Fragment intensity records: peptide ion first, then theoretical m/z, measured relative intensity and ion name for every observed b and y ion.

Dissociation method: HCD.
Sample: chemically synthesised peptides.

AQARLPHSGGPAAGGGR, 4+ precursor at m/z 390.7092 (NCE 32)
145.085 4 y3²⁺
173.595 4 y4²⁺
175.119 9 y1
200.103 2 b2
232.140 6 y2
289.162 16 y3
346.183 51 y4
387.722 8 b7²⁺
417.220 24 y5
427.241 2 b4
431.238 6 b8²⁺
459.749 9 b9²⁺
488.258 100 y6
488.260 100 b10²⁺
536.786 14 b11²⁺
540.325 5 b5
572.305 9 b12²⁺
774.437 2 b7
975.512 2 b10

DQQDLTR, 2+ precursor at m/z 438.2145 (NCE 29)
175.119 100 y1
244.093 40 b2
276.167 30 y2
380.701 74 y6²⁺
389.251 29 y3
504.278 61 y4
632.336 91 y5

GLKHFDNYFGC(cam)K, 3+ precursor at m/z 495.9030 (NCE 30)
147.113 55 y1
171.113 16 b2
256.120 10 y4²⁺
307.143 16 y2
349.685 12 b6²⁺
364.165 55 y3
488.238 11 b8²⁺
511.233 100 y4
594.251 13 y9²⁺
658.298 27 y10²⁺
674.297 19 y5
788.340 17 y6
812.405 13 b7

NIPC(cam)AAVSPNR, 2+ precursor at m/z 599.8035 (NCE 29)
175.119 4 y1
228.134 7 b2
325.187 1 b3
386.215 4 y3
437.714 2 y8²⁺
473.247 9 y4
486.240 100 y9²⁺
542.782 2 y10²⁺
572.315 8 y5
643.352 9 y6
714.389 18 y7
874.420 8 y8
971.473 48 y9

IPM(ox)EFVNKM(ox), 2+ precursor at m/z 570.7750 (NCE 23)
166.053 40 y1
211.144 3 b2
294.148 3 y2
358.180 1 b3
408.191 4 y3
465.707 7 y7²⁺
487.222 2 b4
488.252 1 b8²⁺
507.260 3 y4
514.233 100 y8²⁺
634.291 2 b5
654.328 3 y5
733.359 4 b6
783.371 4 y6
847.402 4 b7
930.406 7 y7
975.497 8 b8
1027.459 4 y8

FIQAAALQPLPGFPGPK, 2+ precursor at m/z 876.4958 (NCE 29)
147.113 5 y1
244.166 7 y2
261.160 12 b2
301.187 3 y3
389.218 22 b3
398.240 51 y4
455.263 9 y9²⁺
460.255 17 b4
531.293 17 b5
545.308 3 y5
602.330 34 y6
699.382 56 y7
715.414 16 b7
812.466 6 y8
843.472 9 b8
909.519 100 y9
1037.578 15 y10
1150.662 21 y11
1221.699 18 y12
1292.736 11 y13
1363.773 7 y14

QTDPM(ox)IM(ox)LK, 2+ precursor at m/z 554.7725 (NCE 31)
147.113 16 y1
230.114 11 b2
260.197 15 y2
345.140 1 b3
382.706 100 y6²⁺
407.232 25 y3
440.219 6 y7²⁺
520.316 20 y4
667.352 8 y5
764.404 56 y6
879.431 19 y7
980.479 4 y8

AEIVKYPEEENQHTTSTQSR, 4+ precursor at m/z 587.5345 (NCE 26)
175.119 1 y1
201.087 51 b2
262.151 1 y2
314.171 7 b3
390.210 1 y3
413.239 1 b4
459.225 3 y8²⁺
491.257 1 y4
548.580 6 y14³⁺
578.289 3 y5
580.276 5 y10²⁺
602.935 6 y15³⁺
644.797 7 y11²⁺
645.633 39 y16³⁺
678.656 46 y17³⁺
679.337 28 y6
704.398 3 b6
709.319 14 y12²⁺
716.350 100 y18³⁺
759.365 15 y19³⁺
773.840 4 y13²⁺
780.385 6 y7
822.366 64 y14²⁺
903.898 34 y15²⁺
917.444 3 y8
930.493 1 b8
967.946 13 y16²⁺

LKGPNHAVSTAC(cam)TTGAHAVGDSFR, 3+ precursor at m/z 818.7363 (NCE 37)
175.119 38 y1
242.186 6 b2
322.187 5 y2
409.219 86 y3
444.720 40 y8²⁺
508.749 8 y10²⁺
559.273 15 y11²⁺
581.268 48 y5
647.362 12 b6
680.336 72 y6
718.399 6 b7
725.331 8 y14²⁺
748.370 6 b15²⁺
751.373 100 y7
817.468 10 b8
888.432 57 y8
904.423 13 y18²⁺
959.469 18 y9
1016.491 47 y10
1076.585 7 b11
1117.538 29 y11
1218.586 16 y12
1378.617 12 y13
1449.654 8 y14
1566.769 6 b16

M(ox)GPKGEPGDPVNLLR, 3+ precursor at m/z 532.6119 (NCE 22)
175.119 1 y1
288.203 2 y2
356.229 100 y6²⁺
357.168 1 b7²⁺
385.679 4 b8²⁺
401.287 2 y3
413.743 8 y7²⁺
443.192 51 b9²⁺
490.780 11 y9²⁺
491.719 14 b10²⁺
515.330 26 y4
541.253 6 b11²⁺
598.274 1 b12²⁺
614.398 8 y5
616.276 20 b6
647.859 44 y12²⁺
696.386 2 y13²⁺
711.451 48 y6
770.350 5 b8
826.478 2 y7
885.377 53 b9

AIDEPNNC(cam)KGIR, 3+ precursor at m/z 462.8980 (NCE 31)
175.119 7 y1
185.128 12 b2
288.203 1 y2
300.155 3 b3
317.179 1 y5²⁺
345.224 10 y3
374.200 2 y6²⁺
431.222 8 y7²⁺
473.319 4 y4
479.748 100 y8²⁺
544.269 6 y9²⁺
601.783 29 y10²⁺
633.350 5 y5
658.325 2 y11²⁺
747.393 9 y6
861.436 9 y7
958.489 18 y8

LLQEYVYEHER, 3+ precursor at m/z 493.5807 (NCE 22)
175.119 1 y1
221.114 1 y3²⁺
227.175 26 b2
285.635 1 y4²⁺
304.162 2 y2
355.234 4 b3
367.167 5 y5²⁺
416.701 3 y6²⁺
441.220 4 y3
484.277 2 b4
498.233 10 y7²⁺
562.754 21 y8²⁺
570.263 4 y4
626.783 100 y9²⁺
647.340 1 b5
683.325 29 y10²⁺
733.326 8 y5
746.408 1 b6
832.395 3 y6
995.458 4 y7
1124.501 1 y8

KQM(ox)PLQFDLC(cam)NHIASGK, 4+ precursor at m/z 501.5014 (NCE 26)
147.113 3 y1
202.602 1 b3²⁺
204.134 5 y2
251.128 1 b4²⁺
291.166 13 y3
307.670 11 b5²⁺
362.203 14 y4
371.699 8 b6²⁺
372.182 2 y10³⁺
404.196 52 b3
421.205 6 y11³⁺
443.714 11 y8²⁺
475.287 6 y5
500.256 33 y9²⁺
501.249 71 b4
533.936 6 y14³⁺
557.769 46 y10²⁺
612.346 6 y6
614.333 39 b5
631.303 100 y11²⁺
695.333 28 y12²⁺
696.326 6 b11²⁺
726.389 10 y7
742.392 14 b6
751.875 1 y13²⁺
886.420 15 y8
999.504 5 y9
1114.531 6 y10